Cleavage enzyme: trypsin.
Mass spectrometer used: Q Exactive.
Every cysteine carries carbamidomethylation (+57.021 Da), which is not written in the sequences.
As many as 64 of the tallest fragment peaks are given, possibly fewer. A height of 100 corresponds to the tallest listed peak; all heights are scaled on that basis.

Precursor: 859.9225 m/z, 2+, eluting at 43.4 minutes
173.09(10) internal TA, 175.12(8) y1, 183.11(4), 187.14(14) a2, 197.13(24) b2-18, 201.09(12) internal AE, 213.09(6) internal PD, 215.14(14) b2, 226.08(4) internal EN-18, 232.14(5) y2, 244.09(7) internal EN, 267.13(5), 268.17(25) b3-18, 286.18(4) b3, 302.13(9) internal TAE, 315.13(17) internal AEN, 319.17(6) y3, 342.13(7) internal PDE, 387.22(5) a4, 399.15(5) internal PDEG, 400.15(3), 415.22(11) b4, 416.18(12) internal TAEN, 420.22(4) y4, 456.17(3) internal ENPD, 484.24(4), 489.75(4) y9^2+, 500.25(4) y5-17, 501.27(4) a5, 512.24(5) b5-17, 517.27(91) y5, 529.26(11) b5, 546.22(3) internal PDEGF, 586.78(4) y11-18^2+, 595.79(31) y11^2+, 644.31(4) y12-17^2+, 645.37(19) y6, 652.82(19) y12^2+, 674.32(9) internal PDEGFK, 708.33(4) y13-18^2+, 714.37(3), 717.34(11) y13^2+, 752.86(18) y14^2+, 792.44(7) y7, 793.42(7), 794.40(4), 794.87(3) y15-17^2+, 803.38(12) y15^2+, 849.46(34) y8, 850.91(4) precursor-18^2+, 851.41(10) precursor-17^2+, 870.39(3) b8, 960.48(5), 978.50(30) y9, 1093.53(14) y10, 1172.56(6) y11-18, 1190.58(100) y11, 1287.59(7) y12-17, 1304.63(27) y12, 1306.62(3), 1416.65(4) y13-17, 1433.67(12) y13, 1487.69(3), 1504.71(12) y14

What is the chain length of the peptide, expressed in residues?
16 residues.

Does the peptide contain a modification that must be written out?
Negative.

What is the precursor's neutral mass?
1717.830 Da; that is (m/z − 1.00728) times 2.

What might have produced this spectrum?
{"ITAENPDEGFKPTSGR": "99%"}